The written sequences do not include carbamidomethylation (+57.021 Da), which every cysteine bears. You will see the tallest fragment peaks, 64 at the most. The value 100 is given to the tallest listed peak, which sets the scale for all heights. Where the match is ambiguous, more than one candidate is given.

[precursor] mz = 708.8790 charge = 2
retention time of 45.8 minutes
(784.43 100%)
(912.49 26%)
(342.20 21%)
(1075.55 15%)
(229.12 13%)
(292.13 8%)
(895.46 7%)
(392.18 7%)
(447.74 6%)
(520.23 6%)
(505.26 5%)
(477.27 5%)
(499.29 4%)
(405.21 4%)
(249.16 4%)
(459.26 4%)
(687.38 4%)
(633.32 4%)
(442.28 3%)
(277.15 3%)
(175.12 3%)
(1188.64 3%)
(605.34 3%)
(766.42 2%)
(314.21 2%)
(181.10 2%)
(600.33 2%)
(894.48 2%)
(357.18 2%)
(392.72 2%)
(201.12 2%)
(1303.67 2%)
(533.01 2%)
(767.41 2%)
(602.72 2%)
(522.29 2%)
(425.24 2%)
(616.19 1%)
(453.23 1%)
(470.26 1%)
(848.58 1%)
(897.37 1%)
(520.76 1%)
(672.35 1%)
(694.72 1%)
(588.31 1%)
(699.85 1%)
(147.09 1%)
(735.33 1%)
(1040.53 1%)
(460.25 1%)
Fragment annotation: [(175.12, "y1 +R"), (442.28, "y4 +PGI"), (499.29, "y5 +G"), (687.38, "y7 +ST"), (784.43, "y8 +P"), (392.72, "y8²⁺"), (912.49, "y9 +Q"), (1075.55, "y10 +Y"), (1188.64, "y11 +L"), (1303.67, "y12 +D"), (229.12, "b2 +ID"), (342.20, "b3 +L"), (505.26, "b4 +Y"), (633.32, "b5 +Q"), (766.42, "y8-H2O"), (767.41, "y8-NH3"), (894.48, "y9-H2O"), (895.46, "y9-NH3"), (447.74, "y9-H2O²⁺"), (201.12, "a2"), (314.21, "a3"), (477.27, "a4"), (249.16, "int(LY-CO)"), (277.15, "int(LY)"), (292.13, "int(YQ)"), (392.18, "int(DLY)"), (405.21, "int(LYQ)")]
Peptide: IDLYQPSTGPGIR [high, 99%]
Monoisotopic mass: 1415.7409 Da | Precursor error: +1.8 ppm | Share of listed intensity explained: 86% | Bond coverage: 9 of 12 | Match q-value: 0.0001 | Order taken from the database: S7-T8, P10-I12

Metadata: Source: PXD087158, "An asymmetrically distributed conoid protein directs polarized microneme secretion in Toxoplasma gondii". Taxonomy: Toxoplasma gondii ME49. Proximity-labelling proteomics in Toxoplasma gondii to map protein neighbourhoods of the inner conoid. CF5-TurboID samples were compared with cytosolic TurboID controls, and N- and C-terminal ICAT TurboID fusions were compared with matching controls, with two to three biological replicates each. Sample details: extract: streptavidin enrichment of biotinylated proteins, in-gel tryptic digest. Protease: trypsin.